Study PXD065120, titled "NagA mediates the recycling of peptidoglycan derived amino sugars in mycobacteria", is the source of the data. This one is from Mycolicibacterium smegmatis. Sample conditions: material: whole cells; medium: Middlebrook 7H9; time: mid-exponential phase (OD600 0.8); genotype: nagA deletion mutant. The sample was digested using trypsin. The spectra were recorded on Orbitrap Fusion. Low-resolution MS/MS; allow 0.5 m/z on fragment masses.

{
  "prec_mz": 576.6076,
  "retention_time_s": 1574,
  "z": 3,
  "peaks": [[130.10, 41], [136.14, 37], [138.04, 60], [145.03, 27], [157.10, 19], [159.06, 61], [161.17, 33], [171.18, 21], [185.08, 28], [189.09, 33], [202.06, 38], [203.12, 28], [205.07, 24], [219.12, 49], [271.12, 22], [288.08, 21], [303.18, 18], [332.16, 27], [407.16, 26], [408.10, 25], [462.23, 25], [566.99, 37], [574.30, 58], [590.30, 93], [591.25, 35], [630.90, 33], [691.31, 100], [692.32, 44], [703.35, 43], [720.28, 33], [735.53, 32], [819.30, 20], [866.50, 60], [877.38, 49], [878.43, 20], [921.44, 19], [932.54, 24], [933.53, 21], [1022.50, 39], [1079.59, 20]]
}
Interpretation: TSETTENVYEGVDRK (prob. 90%)
Chemical formula: C71H114N20O30 | Calculated monoisotopic mass: 1726.8010 Da | Precursor mass error: -0.0 ppm | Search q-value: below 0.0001 | Measured neutral mass: 1726.801 Da | Residues the ladder does not order: T1-S2, E3-E6, N7-V8, G11-D13, R14-K15
Interpreted peaks:
immonium Y 136.14
a2 161.17
b2-H2O 171.18
b2 189.09
y2 303.18
y5 574.30
y6 703.35
y7 866.50
y9 1079.59